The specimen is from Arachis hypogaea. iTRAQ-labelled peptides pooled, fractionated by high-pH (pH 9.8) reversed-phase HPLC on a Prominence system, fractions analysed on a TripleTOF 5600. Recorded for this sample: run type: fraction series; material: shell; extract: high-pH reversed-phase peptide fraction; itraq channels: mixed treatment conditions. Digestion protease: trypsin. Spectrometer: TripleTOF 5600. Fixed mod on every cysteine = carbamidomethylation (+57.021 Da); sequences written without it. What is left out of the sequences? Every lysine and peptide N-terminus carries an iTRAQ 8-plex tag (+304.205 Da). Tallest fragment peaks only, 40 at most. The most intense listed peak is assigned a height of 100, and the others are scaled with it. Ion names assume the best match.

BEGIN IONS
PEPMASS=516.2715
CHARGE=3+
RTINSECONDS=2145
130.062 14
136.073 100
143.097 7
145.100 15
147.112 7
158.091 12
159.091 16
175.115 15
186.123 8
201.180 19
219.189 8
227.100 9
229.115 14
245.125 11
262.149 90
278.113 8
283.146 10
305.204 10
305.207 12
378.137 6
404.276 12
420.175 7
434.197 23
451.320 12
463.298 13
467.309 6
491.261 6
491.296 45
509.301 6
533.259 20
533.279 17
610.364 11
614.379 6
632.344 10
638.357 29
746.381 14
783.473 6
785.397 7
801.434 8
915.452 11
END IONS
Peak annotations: y2 = 262.15, y4 = 434.20, y5 = 533.26, y6 = 632.34, y7 = 746.38, b1 = 491.30, b2 = 638.36, b3 = 801.43, b4 = 915.45, y1-NH3 = 158.09, y2-NH3 = 245.13, a1 = 463.30, a2 = 610.36, int(YN) = 278.11, imm. Y = 136.07, imm. W = 159.09
Candidates, best first:
1) WFYNVVGDSR | very high
PTMs: only the fixed ones
Chemical formula: C65[13C]7H103N18[15N]O19
Theoretical neutral mass: 1545.7883 Da
Intensity explained: 64%
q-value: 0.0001
Neutral mass: 1545.793 Da
Order taken from the database: G7-D8, S9-R10